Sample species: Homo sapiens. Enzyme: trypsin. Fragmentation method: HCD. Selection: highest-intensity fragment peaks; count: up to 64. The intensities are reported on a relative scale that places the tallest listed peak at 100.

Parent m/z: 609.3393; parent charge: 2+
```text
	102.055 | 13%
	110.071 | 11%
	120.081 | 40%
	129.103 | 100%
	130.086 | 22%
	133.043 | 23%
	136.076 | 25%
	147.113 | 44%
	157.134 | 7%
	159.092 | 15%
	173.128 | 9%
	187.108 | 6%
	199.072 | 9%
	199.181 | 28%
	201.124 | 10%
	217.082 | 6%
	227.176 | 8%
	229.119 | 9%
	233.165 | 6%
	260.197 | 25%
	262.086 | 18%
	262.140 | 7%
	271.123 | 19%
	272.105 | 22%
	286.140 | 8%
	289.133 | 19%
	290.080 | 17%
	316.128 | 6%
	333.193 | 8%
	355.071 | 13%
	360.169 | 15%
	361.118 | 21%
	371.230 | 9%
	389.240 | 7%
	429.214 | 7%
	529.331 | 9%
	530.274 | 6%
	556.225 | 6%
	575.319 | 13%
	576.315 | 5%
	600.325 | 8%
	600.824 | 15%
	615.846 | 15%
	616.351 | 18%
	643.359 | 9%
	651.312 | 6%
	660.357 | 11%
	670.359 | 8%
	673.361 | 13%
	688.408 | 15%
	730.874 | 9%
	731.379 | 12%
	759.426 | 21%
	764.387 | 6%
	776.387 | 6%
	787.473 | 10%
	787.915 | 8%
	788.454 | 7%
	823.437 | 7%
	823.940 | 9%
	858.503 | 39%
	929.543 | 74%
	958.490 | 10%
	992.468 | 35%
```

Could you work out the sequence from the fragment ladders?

The 2+ precursor ion, m/z 609.3393, has neutral mass 1216.664 Da.

For the y series, read from the C-terminus and start from water plus a proton (19.018):
y1 147.113: +128.095 = K
y2 260.197: +113.084 = L/I
y3 389.240: +129.043 = E
y4 575.319: +186.079 = W
y5 688.408: +113.089 = L/I
y6 787.473: +99.065 = V
y7 858.503: +71.030 = A
y8 929.543: +71.040 = A
The last y ion falls 288.13 short of MH+, which corresponds to a gap that could be C(+57.02) + K

Starting from a proton (1.007), the b series reads from the N-terminus:
b2 289.133: +288.126 = a gap that could be C(+57.02) + K
b3 360.169: +71.036 = A
b5 530.274: +170.105 = a gap that could be A + V, or G + L/I
b6 643.359: +113.085 = L/I
b8 958.490: +315.131 = a gap that could be E + W
MH+ minus water minus the last b ion: 241.17 = a gap that could be K + L/I

Result: {288.126}AAVLWELK, incomplete where a mass is shown. L = Leu or Ile.

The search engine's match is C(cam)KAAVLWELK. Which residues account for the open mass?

C(cam)K accounts for the 288.126 gap (calc. 288.126).
Its calculated mass is 1216.664 Da, and the precursor gives 1216.664.

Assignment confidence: 99%
What each peak is: imm. E at 102.055; y1-H2O at 129.103; y1-NH3 at 130.086; a1 at 133.043; y1 at 147.113; imm. W at 159.092; y2 at 260.197; b2-H2O at 271.123; b2-NH3 at 272.105; b2 at 289.133; int WE at 316.128; b3 at 360.169; y3-H2O at 371.230; y3 at 389.240; int LWE at 429.214; y9(2+) at 529.331; b5 at 530.274; y4 at 575.319; precursor-H2O(2+) at 600.325; precursor-NH3(2+) at 600.824; b6 at 643.359; y5 at 688.408; y6 at 787.473; y7 at 858.503; y8 at 929.543; b8 at 958.490